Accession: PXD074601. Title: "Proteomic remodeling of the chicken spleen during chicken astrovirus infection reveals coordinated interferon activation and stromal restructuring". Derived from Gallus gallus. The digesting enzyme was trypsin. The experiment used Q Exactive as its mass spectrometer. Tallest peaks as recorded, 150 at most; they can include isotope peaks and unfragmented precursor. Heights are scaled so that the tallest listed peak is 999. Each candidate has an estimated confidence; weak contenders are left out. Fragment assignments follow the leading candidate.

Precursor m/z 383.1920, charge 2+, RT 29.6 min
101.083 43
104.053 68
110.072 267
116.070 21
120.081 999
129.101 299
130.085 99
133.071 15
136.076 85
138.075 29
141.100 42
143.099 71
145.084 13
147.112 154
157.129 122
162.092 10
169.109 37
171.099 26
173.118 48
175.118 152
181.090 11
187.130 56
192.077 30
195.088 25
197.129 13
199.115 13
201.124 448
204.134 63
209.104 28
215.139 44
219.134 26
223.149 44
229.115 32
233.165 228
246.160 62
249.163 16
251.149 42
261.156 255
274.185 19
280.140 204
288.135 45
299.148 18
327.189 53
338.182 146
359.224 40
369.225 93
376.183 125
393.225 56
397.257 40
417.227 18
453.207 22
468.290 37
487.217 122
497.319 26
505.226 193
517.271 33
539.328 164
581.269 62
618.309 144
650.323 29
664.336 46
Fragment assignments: imm F at 120.081, y1-H2O at 129.101, y1-NH3 at 130.085, y1 at 147.112, y2 at 204.134, a2 at 233.165, b2 at 261.156, y4 at 376.183, b4-H2O at 487.217, b4 at 505.226, y6 at 618.309
Candidate peptides:
- FLEN[Deamidated]GGK (0.98)
Molecular formula: C34H52N8O12
Calculated monoisotopic mass: 764.3705 Da
Backbone bonds with an ion: 6 of 6
Species: Gallus gallus
Measured neutral mass: 764.369 Da
Stretches of unproven order: none